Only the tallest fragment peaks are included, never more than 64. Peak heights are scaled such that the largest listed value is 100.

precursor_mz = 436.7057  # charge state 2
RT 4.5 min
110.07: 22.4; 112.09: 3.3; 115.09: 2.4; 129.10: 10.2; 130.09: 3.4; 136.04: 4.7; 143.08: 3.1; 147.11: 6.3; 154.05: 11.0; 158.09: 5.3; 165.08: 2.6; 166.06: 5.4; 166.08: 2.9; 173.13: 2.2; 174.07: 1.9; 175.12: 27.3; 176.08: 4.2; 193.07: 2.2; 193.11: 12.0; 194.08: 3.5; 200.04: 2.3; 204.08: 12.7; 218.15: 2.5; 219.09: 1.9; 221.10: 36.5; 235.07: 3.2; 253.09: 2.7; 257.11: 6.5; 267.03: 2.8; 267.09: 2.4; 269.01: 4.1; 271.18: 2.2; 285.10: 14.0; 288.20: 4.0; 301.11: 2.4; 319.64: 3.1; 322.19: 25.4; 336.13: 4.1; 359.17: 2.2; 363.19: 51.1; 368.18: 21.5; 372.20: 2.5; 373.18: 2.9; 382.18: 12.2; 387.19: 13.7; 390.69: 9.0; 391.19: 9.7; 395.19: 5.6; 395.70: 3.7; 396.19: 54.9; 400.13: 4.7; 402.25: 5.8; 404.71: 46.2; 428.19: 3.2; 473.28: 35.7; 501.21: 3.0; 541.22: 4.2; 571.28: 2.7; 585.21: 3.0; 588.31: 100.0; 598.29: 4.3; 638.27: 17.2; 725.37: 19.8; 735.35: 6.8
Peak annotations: 110.07: H immonium | 112.09: R-NH3 immonium | 158.09: y1-NH3 | 175.12: y1 | 221.10: b2-CH4SO | 253.09: internal-HD | 257.11: a2 | 267.09: b2-H2O | 271.18: y2-NH3 | 285.10: b2 | 288.20: y2 | 301.11: internal-DAN | 336.13: b3-CH4SO | 363.19: y6++ | 400.13: b3 | 402.25: y3 | 404.71: precursor-CH4SO++ | 428.19: precursor-NH3++ | 473.28: y4 | 571.28: y5-NH3 | 585.21: b5 | 588.31: y5 | 725.37: y6
Peptide candidates:
1) M[Oxidation]HDANIR - firm, 99%
Mods: oxidation on M1; Calculated monoisotopic mass: 871.3970 Da; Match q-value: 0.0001

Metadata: The sample was digested using trypsin. These are HCD spectra acquired on Orbitrap Exploris 480.